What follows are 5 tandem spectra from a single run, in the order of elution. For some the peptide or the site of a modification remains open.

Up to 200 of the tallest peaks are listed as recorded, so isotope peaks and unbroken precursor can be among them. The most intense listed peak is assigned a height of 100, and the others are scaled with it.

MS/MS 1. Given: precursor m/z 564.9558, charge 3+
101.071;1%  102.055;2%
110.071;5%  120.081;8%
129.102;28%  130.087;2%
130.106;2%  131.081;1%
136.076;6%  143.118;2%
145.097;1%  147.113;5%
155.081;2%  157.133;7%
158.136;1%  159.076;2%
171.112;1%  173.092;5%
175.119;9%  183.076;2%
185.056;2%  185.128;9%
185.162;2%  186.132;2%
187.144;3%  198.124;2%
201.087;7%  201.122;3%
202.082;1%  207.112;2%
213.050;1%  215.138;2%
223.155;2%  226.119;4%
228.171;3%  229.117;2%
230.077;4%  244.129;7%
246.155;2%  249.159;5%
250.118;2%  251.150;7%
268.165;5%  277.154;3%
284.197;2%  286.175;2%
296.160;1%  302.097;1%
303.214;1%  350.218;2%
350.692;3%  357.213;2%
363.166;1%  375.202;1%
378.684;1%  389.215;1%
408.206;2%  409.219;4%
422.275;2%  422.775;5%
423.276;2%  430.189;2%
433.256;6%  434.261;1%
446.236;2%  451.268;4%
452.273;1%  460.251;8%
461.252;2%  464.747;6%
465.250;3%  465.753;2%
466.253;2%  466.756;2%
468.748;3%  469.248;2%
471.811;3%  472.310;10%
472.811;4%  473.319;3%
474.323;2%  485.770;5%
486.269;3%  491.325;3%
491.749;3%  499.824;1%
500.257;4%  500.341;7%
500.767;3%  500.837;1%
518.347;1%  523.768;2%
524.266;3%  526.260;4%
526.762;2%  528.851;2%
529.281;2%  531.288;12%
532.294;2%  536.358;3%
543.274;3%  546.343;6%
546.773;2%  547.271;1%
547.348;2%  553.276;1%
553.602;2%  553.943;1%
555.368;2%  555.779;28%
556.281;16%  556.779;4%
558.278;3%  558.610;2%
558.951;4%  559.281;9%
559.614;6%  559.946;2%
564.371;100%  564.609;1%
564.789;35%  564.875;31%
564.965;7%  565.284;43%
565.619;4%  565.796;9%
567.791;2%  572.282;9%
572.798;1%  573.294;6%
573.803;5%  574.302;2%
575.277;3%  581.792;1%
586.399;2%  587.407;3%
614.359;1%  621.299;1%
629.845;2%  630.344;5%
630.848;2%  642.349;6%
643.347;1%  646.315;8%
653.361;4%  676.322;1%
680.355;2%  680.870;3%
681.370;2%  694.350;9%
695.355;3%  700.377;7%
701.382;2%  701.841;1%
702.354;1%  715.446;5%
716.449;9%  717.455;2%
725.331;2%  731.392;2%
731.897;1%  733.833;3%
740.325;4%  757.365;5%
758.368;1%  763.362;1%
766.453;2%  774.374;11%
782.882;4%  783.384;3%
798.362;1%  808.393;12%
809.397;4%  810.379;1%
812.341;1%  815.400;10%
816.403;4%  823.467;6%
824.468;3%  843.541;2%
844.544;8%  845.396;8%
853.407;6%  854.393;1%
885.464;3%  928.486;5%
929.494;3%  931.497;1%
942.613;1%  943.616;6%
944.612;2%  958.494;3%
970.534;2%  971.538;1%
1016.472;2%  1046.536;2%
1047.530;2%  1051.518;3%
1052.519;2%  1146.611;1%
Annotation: y1 (175.119); y3 (389.215); y4 (460.251); y5 (531.288); y6 (694.350); y7 (808.393); y8^2+ (468.748); y9 (1051.518); y9^2+ (526.260); y14^2+ (782.882); b4 (430.189); b5 (543.274); b6 (642.349); b7 (757.365); b8 (885.464); b9^2+ (500.257); b10^2+ (581.792); b13^2+ (702.354); y14-NH3^2+ (774.374); b9-NH3^2+ (491.749); prec-H2O^3+ (558.951); prec-NH3^3+ (559.281); int(GED) (302.097); Imm-E (102.055); Imm-Y (136.076); y4 M+1 (461.252); y8^2+ M+1 (469.248); y9^2+ M+1 (526.762); y5 M+1 (532.294); prec-NH3^3+ M+1 (559.614); prec-NH3^3+ M+2 (559.946); b6 M+1 (643.347); y6 M+1 (695.355); b7 M+1 (758.368); y14^2+ M+1 (783.384); y7 M+1 (809.397); y9 M+1 (1052.519)
Interpretation: KGEDIVN(+0.98)KNYAAVDR
Estimated confidence: 0.99
PTMs: deamidation on N7
Calculated monoisotopic mass: 1691.8479 Da
Share of listed intensity explained: 17%
Order not fixed by the main ion series: G2-D4

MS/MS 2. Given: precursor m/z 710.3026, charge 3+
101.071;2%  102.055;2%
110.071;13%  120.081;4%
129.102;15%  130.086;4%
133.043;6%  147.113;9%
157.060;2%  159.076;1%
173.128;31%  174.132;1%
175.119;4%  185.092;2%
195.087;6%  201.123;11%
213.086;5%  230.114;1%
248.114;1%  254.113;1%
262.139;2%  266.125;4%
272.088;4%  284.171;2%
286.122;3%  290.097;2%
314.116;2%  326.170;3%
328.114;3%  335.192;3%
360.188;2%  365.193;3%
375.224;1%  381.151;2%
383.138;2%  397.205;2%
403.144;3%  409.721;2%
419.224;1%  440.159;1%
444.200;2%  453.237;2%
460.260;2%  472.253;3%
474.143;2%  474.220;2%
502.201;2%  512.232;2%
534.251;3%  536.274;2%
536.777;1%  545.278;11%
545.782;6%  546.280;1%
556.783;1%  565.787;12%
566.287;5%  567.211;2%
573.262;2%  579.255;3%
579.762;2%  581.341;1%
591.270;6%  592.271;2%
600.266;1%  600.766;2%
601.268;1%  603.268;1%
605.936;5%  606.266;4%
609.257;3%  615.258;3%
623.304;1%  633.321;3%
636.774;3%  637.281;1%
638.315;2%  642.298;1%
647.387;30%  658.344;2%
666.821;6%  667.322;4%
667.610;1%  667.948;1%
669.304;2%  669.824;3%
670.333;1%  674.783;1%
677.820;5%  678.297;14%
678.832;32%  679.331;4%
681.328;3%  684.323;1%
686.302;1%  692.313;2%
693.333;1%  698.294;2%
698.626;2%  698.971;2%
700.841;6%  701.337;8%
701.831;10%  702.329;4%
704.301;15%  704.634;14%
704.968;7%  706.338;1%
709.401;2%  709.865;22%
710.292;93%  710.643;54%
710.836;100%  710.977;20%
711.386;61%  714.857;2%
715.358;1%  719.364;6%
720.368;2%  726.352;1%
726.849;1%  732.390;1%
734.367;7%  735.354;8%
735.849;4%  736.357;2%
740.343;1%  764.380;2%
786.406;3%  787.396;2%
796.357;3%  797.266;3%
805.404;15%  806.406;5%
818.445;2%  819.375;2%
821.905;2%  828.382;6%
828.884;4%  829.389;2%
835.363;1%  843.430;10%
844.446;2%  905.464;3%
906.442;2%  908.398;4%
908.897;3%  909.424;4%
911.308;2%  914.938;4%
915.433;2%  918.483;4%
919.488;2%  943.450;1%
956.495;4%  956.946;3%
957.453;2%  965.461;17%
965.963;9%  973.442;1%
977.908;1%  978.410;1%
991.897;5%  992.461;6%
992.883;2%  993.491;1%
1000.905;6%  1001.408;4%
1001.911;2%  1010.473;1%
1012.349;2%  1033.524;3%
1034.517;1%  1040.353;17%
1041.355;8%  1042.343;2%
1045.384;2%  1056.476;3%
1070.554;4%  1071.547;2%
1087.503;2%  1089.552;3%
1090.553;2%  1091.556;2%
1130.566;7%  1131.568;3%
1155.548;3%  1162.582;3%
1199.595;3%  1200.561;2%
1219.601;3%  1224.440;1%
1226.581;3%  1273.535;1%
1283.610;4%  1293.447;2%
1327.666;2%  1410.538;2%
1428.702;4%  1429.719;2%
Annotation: y1 (147.113); y2 (284.171); y3 (444.200); y4 (591.270); y5 (719.364); y5^2+ (360.188); y6^2+ (409.721); y7 (905.464); y7^2+ (453.237); y9 (1089.552); y9^2+ (545.278); y11^2+ (638.315); y12^2+ (666.821); y13^2+ (735.354); y15^2+ (828.382); y16^2+ (908.398); y16^3+ (605.936); b3 (314.116); b4 (474.143); b7 (797.266); b9 (911.308); b10 (1040.353); b12 (1224.440); b14 (1410.538); b18^2+ (991.897); y1-H2O (129.102); y1-NH3 (130.086); y4-H2O (573.262); y9-H2O^2+ (536.274); y15-H2O^2+ (819.375); a3 (286.122); prec-H2O^3+ (704.301); int(GEHG) (381.151); Imm-E (102.055); Imm-H (110.071); Imm-F (120.081); Imm-C(cam) (133.043); y9-H2O^2+ M+1 (536.777); y9^2+ M+1 (545.782); y9^2+ M+2 (546.280); y4 M+1 (592.271); y16^3+ M+1 (606.266); y12^2+ M+1 (667.322); prec-H2O^3+ M+1 (704.634); prec-H2O^3+ M+2 (704.968); y5 M+1 (720.368); y15^2+ M+1 (828.884); y15^2+ M+2 (829.389); y16^2+ M+1 (908.897); b10 M+1 (1041.355); y9 M+1 (1090.553); y9 M+2 (1091.556)
Interpretation: C(+39.99)GIC(+57.02)GEHGGEPSSVKFC(+57.02)HK
Estimated confidence: 0.70

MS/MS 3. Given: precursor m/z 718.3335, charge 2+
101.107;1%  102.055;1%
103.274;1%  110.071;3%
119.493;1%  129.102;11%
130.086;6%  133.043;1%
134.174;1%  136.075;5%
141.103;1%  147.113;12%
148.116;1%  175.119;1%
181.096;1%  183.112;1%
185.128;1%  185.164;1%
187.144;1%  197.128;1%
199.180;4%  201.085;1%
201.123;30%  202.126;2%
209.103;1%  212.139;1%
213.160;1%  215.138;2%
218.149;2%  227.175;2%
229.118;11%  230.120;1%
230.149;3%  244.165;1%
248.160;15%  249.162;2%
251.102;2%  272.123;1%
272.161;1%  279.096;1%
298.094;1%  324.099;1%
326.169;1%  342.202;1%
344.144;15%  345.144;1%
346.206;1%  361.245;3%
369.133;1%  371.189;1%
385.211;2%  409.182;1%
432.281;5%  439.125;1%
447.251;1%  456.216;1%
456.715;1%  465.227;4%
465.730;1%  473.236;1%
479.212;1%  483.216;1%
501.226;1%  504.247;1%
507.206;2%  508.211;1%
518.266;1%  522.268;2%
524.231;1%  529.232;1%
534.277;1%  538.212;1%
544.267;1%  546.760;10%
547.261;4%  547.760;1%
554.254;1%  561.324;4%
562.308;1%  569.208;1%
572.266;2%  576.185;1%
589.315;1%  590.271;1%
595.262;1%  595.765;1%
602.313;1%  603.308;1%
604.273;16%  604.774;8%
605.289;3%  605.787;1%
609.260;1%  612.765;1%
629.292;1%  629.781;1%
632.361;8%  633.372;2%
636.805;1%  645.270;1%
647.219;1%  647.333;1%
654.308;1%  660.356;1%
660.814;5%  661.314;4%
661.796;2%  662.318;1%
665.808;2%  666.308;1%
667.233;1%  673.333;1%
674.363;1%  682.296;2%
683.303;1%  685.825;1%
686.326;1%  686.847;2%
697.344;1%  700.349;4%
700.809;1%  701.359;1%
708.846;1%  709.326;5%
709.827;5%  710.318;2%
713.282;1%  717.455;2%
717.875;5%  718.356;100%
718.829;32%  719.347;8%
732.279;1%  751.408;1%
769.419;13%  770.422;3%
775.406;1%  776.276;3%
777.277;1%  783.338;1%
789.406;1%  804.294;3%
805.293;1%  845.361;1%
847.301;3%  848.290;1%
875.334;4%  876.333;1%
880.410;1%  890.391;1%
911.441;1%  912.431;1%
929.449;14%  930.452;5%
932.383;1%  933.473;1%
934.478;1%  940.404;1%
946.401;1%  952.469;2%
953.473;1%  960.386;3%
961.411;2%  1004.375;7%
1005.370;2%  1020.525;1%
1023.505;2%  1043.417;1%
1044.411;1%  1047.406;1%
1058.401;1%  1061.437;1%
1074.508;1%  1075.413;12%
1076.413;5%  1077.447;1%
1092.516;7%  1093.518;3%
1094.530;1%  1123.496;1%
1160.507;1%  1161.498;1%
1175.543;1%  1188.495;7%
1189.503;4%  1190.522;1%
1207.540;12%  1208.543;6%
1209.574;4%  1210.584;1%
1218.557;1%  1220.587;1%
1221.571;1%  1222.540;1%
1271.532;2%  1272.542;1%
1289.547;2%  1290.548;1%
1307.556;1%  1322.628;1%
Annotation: y1 (147.113); y2 (248.160); y3 (361.245); y4 (432.281); y5 (561.324); y6 (632.361); y7 (769.419); y7^2+ (385.211); y8 (929.449); y8^2+ (465.227); y9 (1092.516); y9^2+ (546.760); y10 (1207.540); y10^2+ (604.273); y11^2+ (660.814); b2 (229.118); b3 (344.144); b4 (507.206); b5 (667.233); b6 (804.294); b7 (875.334); b8 (1004.375); b9 (1075.413); b9^2+ (538.212); b10 (1188.495); b11 (1289.547); b11^2+ (645.270); y1-H2O (129.102); y1-NH3 (130.086); y2-H2O (230.149); y7-H2O (751.408); y8-H2O (911.441); y8-NH3 (912.431); y8-NH3^2+ (456.715); y9-H2O (1074.508); y10-NH3 (1190.522); y10-H2O^2+ (595.262); b11-H2O (1271.532); a2 (201.123); a4 (479.212); a10 (1160.507); prec-H2O^2+ (709.326); int(AL) (185.128); int(LT-CO) (187.144); int(LT-H2O) (197.128); int(AE) (201.085); int(HA) (209.103); int(LT) (215.138); int(DY-CO) (251.102); int(AEA) (272.123); int(DY) (279.096); int(C(+57.02)H) (298.094); int(YC(+57.02)) (324.099); int(C(+57.02)HA) (369.133); int(HAEA) (409.182); int(DYC(+57.02)) (439.125); int(DYC(+57.02)H) (576.185); Imm-K (101.107); Imm-E (102.055); Imm-H (110.071); Imm-C(cam) (133.043); Imm-Y (136.075); y1 M+1 (148.116); a2 M+1 (202.126); b2 M+1 (230.120); y2 M+1 (249.162); b3 M+1 (345.144); y8^2+ M+1 (465.730); b4 M+1 (508.211); y9^2+ M+1 (547.261); y9^2+ M+2 (547.760); y10-H2O^2+ M+1 (595.765); y10^2+ M+1 (604.774); y11^2+ M+1 (661.314); prec-H2O^2+ M+1 (709.827); y7 M+1 (770.422); b6 M+1 (805.293); b7 M+1 (876.333); y8 M+1 (930.452); b8 M+1 (1005.370); b9 M+1 (1076.413); y9 M+1 (1093.518); y9 M+2 (1094.530); b10 M+1 (1189.503); y10 M+1 (1208.543); b11-H2O M+1 (1272.542); b11 M+1 (1290.548)
Interpretation: DIDYC(+57.02)HAEALTK
Estimated confidence: 0.99
PTMs: carbamidomethylation on C5
Calculated monoisotopic mass: 1434.6449 Da
Share of listed intensity explained: 57%
Order not fixed by the main ion series: none

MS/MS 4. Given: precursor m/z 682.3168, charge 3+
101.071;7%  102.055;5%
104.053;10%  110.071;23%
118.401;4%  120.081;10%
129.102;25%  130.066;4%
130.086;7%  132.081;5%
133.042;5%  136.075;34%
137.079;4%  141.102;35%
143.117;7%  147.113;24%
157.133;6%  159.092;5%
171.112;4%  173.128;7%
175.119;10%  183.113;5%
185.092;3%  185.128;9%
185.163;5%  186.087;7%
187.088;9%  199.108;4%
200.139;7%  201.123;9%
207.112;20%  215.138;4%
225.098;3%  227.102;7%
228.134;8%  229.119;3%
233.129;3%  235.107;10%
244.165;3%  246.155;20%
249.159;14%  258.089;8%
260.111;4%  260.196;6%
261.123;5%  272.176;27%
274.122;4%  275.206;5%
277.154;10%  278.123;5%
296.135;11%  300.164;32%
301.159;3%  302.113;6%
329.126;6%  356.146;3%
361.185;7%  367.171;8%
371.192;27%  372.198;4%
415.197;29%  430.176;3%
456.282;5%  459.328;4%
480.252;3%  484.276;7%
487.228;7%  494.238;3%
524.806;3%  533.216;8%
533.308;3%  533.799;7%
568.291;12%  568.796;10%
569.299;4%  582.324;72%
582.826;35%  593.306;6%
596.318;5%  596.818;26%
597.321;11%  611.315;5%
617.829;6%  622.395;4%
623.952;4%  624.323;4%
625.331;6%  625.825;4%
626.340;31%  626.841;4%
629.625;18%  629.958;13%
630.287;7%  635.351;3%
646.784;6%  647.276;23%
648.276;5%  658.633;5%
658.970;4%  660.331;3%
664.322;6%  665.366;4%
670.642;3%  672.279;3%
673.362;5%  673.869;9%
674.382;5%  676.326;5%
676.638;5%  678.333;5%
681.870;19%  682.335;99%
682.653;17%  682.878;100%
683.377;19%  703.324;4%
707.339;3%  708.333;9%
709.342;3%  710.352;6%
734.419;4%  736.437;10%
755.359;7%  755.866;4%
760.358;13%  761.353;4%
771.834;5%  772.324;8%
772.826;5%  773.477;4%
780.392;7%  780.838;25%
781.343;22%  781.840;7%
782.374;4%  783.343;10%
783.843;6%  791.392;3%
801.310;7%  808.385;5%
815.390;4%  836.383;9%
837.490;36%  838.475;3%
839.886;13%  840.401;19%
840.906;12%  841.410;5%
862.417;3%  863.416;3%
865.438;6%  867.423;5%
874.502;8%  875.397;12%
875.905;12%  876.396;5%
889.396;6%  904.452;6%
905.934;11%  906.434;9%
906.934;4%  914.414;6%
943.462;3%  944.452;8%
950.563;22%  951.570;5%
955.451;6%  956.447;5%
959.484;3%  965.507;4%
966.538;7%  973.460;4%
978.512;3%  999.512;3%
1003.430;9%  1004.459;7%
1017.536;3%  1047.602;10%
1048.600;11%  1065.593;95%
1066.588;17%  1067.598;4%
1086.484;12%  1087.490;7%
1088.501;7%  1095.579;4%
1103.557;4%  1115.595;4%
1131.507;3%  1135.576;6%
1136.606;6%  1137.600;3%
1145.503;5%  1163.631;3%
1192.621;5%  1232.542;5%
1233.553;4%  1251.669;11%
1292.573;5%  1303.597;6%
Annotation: y1 (175.119); y4 (494.238); y5 (593.306); y6 (708.333); y7 (836.383); y8^2+ (487.228); y10 (1145.503); y11 (1292.573); y11^2+ (646.784); y12^2+ (703.324); y13^2+ (783.343); y14^2+ (839.886); y15^2+ (875.397); y16^3+ (629.625); y17^3+ (658.633); b3 (296.135); b4 (367.171); b5 (480.252); b3-H2O (278.123); prec-NH3^3+ (676.638); Imm-Q (101.071); Imm-M (104.053); Imm-H (110.071); Imm-F (120.081); Imm-C(cam) (133.042); y16^3+ M+1 (629.958); y16^3+ M+2 (630.287); y17^3+ M+1 (658.970); y6 M+1 (709.342); y13^2+ M+1 (783.843); y15^2+ M+1 (875.905)
Interpretation: ASHALC(+57.02)IFGDHQDVMSTR
Estimated confidence: 0.90
PTMs: carbamidomethylation on C6
Calculated monoisotopic mass: 2043.9255 Da
Share of listed intensity explained: 13%
Order not fixed by the main ion series: G9-D10, M15-T17

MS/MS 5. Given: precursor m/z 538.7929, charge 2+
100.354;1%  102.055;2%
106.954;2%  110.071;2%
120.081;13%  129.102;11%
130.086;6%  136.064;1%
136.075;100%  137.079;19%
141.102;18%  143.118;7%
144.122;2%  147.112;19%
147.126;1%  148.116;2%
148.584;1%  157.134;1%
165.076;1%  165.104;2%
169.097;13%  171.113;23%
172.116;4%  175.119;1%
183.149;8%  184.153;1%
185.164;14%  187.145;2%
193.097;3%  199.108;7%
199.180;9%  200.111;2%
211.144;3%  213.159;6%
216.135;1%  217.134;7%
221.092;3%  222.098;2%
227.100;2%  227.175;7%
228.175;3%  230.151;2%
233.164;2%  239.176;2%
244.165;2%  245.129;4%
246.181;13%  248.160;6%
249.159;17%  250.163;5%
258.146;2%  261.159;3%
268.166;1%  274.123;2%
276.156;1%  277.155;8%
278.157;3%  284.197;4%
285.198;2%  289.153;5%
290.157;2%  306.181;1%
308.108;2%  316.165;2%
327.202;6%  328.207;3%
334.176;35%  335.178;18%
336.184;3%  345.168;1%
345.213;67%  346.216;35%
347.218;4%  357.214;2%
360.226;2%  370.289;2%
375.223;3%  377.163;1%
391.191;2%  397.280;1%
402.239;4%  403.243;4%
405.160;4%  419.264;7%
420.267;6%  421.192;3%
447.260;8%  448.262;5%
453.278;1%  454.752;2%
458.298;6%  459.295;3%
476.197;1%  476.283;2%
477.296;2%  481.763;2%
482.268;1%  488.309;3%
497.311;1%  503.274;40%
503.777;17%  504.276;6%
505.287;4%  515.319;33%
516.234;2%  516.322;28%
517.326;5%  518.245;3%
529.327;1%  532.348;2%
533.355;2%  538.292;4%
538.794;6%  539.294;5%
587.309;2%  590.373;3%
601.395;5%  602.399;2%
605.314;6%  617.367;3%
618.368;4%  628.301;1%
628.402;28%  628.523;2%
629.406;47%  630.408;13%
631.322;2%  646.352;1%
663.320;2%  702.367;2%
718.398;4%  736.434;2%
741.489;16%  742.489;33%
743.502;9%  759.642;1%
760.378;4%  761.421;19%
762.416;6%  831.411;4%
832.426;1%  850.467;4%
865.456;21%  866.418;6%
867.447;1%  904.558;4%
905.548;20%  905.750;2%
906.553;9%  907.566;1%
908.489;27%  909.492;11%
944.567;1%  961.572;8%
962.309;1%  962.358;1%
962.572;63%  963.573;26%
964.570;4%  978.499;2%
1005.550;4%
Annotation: y1 (147.112); y2 (246.181); y3 (375.223); y4 (488.309); y5 (601.395); y6 (761.421); y7 (908.489); y7^2+ (454.752); y8 (1005.550); y8^2+ (503.274); b2 (169.097); b3 (316.165); b4 (476.197); b6 (702.367); b7 (831.411); y1-H2O (129.102); y1-NH3 (130.086); y3-H2O (357.214); a2 (141.102); prec^2+ (538.794); int(PFC(+57.02)) (405.160); int(FC(+57.02)L) (421.192); int(PFC(+57.02)L) (518.245); int(PFC(+57.02)LL) (631.322); Imm-E (102.055); Imm-F (120.081); y1 M+1 (148.116); y8^2+ M+1 (503.777); y8^2+ M+2 (504.276); prec^2+ M+1 (539.294); y5 M+1 (602.399); y7 M+1 (909.492)
Interpretation: APFC(+57.02)LLEVK
Estimated confidence: 0.99
PTMs: carbamidomethylation on C4
Calculated monoisotopic mass: 1075.5736 Da
Share of listed intensity explained: 21%
Order not fixed by the main ion series: none

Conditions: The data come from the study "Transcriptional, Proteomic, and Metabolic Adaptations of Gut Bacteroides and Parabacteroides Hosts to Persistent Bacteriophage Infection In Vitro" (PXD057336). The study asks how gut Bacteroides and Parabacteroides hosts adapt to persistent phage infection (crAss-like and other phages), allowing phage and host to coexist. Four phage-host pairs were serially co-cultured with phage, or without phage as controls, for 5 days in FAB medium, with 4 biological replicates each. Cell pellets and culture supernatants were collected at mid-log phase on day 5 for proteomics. Proteins were proteolysed with trypsin. Instrument: Orbitrap Exploris 480 (fragmentation by HCD).